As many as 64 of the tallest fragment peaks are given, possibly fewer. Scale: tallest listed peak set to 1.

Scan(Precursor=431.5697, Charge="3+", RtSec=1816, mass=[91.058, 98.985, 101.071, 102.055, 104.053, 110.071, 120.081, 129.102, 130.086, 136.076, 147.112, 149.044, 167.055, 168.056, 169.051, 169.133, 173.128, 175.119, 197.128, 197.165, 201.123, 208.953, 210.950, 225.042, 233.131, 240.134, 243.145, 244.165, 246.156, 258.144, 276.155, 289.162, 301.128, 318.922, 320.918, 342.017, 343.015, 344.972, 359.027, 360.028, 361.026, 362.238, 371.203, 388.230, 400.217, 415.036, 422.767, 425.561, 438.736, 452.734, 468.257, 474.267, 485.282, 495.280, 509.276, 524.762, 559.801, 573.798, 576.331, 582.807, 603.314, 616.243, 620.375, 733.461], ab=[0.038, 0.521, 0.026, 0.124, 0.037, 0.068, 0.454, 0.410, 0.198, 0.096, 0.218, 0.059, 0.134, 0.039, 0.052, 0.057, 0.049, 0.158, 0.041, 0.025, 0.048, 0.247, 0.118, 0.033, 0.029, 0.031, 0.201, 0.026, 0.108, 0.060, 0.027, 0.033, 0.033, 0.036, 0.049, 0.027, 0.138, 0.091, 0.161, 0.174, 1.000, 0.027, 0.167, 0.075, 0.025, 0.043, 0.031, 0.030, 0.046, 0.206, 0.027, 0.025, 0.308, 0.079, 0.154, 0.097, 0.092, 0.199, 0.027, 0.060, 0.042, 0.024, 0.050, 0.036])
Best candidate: RRGLEEYLEK
Assignment confidence: probable
PTMs: none
Calculated monoisotopic mass: 1291.6884 Da
Share of listed intensity explained: 25%
Backbone bonds with an ion: 4 of 9
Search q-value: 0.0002
Source protein: Sorting nexin-27 (SNX27, Q96L92)
Position in protein: 236-245
Taxon: Homo sapiens
Measured neutral mass: 1291.687 Da
Order not fixed by the main ion series: R1-E6
Interpreted peaks:
* 102.055 = immonium E
* 129.102 = y1-H2O
* 130.086 = y1-NH3
* 136.076 = immonium Y
* 147.112 = y1
* 258.144 = y2-H2O
* 276.155 = y2
* 371.203 = b6^2+
* 452.734 = b7^2+
* 509.276 = b8^2+
* 573.798 = b9^2+

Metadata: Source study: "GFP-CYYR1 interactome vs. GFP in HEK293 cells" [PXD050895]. Species: Homo sapiens. The sample: strain: HEK293; material: cell lysate; extract: GFP-Trap affinity pull-down. The peptides come from proteins digested with trypsin. MS instrument: Q Exactive HF-X | fragmentation: HCD.